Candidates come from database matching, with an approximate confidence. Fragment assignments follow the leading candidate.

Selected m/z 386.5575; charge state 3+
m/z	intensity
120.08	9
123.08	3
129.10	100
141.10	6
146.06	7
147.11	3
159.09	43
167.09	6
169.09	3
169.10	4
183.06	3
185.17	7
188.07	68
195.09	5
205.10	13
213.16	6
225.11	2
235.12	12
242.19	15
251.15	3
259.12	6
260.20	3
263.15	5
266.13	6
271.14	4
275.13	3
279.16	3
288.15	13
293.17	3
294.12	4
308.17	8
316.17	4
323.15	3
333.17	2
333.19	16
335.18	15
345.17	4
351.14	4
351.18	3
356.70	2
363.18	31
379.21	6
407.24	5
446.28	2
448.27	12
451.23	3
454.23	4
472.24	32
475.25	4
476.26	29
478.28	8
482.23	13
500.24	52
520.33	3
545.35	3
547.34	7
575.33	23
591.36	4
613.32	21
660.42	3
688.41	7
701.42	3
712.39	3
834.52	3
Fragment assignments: 205.10: y1, 333.19: y2, 446.28: y3, 545.35: y4, 235.12: b2, 363.18: b4, 500.24: b5, 613.32: b6, 712.39: b7, 356.70: b7^2, 316.17: y2-NH3, 288.15: b3-H2O, 345.17: b4-H2O, 482.23: b5-H2O, 335.18: a4, 472.24: a5, 266.13: AGH internal, 308.17: GHL internal, 379.21: AGHL internal, 407.24: GHLV internal, 476.26: PAGHL internal, 575.33: PAGHLV internal, 159.09: immonium W
Suggested sequence: HPAGHLVLKW - 99%
Calculated mass: 1156.6505 Da
Precursor error: +0.1 ppm
Share of listed intensity explained: 50%
Bonds covered: 7 of 9
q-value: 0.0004
Neutral mass: 1156.651 Da
Stretches of unproven order: H1-P2, A3-G4

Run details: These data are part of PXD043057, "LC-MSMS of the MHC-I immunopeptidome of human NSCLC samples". The material is from Homo sapiens. Proteogenomic study of the MHC class I immunopeptidome of primary non-small cell lung cancer tumors, using sample-specific RNA-seq databases to identify MHC I-associated peptides and classify them as mutated or unmutated tumor antigens. All runs are tumor samples from individual patients, some injected twice, with no treatment or control groups. Sample conditions: material: lung tumor tissue; clinical group: non-small cell lung carcinoma; extract: MHC class I immunoprecipitation (W6/32), eluted peptides. There was no protease digestion in this experiment. Mass spectrometer: orbitrap.